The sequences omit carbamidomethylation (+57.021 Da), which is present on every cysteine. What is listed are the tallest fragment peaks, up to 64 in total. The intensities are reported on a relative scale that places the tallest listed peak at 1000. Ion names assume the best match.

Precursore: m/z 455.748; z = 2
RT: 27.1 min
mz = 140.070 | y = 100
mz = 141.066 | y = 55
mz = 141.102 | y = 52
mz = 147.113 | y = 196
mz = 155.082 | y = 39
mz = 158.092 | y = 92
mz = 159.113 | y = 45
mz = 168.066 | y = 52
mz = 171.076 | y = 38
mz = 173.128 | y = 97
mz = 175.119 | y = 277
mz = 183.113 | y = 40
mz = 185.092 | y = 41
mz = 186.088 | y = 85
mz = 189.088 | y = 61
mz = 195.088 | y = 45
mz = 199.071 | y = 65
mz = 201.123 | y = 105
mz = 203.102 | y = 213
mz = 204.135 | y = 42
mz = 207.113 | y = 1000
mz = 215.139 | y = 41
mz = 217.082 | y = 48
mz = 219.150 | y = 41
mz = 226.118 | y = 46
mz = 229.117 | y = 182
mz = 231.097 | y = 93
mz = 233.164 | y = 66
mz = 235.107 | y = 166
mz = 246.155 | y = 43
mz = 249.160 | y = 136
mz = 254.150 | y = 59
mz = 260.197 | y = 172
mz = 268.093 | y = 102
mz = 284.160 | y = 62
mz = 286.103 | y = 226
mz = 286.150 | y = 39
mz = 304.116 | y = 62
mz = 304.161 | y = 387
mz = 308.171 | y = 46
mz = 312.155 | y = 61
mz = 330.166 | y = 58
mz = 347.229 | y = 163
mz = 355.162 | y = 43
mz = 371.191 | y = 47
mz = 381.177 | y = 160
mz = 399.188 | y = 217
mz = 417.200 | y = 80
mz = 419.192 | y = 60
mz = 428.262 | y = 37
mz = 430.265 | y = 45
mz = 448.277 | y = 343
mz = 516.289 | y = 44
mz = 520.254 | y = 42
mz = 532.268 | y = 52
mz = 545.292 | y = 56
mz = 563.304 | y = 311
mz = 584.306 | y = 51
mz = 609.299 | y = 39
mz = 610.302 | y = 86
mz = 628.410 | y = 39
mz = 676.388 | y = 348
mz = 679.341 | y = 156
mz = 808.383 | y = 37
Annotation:
ion	m/z
y1	147.113
y2	260.197
y3	347.229
y4	448.277
y5	563.304
y6	676.388
b2	235.107
y4-H2O	430.265
y5-H2O	545.292
a2	207.113
internal DTS-H2O	286.103
internal DTS	304.116
internal IDT-H2O	312.155
internal IDT	330.166
internal IDTS	417.200
Best match: AYIDTSIK
Confidence in the match: near certain
Theoretical neutral mass: 909.4807 Da | Matched intensity: 45% | Observed mass: 909.481 Da | Cleavage: one end was not made by the enzyme | Residues whose order the peaks leave open: A1-Y2

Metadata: The sample originates from Madurella mycetomatis. Experimental condition: strain: MM55; material: mycelia; treatment: iron limitation; time: 7 days; medium: iron-deplete yeast nitrogen base with glucose and glutamine, pH 6.5; extract: SDS lysate, FASP tryptic digest. Protease for the digest: trypsin. Fragmentation was carried out by HCD, with Q Exactive as the instrument.